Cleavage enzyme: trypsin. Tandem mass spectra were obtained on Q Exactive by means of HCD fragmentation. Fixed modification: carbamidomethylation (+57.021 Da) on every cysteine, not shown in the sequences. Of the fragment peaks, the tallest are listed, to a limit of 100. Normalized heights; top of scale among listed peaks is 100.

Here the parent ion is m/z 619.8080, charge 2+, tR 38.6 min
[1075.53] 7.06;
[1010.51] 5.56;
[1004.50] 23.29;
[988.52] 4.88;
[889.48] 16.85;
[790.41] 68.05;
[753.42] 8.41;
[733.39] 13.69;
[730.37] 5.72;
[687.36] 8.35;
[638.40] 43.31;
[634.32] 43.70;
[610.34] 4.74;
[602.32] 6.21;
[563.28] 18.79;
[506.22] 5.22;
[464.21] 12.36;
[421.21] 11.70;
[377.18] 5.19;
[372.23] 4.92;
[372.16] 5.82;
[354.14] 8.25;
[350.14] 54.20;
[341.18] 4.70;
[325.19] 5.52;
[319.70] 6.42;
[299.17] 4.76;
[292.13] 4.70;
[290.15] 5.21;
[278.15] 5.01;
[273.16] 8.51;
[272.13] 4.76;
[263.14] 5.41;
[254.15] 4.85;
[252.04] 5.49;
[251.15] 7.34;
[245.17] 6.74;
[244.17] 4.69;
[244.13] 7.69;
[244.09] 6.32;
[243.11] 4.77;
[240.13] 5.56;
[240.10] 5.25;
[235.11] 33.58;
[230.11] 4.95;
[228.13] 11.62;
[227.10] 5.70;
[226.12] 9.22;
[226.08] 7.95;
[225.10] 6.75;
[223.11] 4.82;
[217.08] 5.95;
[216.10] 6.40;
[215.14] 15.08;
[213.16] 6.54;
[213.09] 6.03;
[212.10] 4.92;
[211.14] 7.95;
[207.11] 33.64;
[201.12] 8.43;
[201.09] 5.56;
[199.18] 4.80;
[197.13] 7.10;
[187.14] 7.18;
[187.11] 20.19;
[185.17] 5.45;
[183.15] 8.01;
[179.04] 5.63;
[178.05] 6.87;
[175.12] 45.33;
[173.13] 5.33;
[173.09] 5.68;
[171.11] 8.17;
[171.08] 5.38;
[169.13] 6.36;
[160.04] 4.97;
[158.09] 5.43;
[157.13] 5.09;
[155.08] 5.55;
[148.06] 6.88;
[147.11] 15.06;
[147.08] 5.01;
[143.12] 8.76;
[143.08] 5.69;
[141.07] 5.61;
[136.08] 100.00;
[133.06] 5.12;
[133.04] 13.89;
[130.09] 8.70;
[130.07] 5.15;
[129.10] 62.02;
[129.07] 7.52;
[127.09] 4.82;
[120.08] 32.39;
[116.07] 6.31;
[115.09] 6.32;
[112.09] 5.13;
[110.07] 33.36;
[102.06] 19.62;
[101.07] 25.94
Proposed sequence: YADVGVAVSSDR
Match probability: 99%
PTMs: none; Formula: C52H83N15O20; Error: +6.1 ppm; Explained intensity: 41%; Neutral mass: 1237.601 Da; Order not shown by the fragments: none
Peak annotations: {"175.12": "y1", "290.15": "y2", "377.18": "y3", "464.21": "y4", "563.28": "y5", "634.32": "y6", "733.39": "y7", "790.41": "y8", "889.48": "y9", "1004.50": "y10", "1075.53": "y11", "235.11": "b2", "350.14": "b3", "158.09": "y1-NH3", "207.11": "a2", "228.13": "GVA internal", "272.13": "DVG internal", "112.09": "immonium R-NH3", "136.08": "immonium Y"}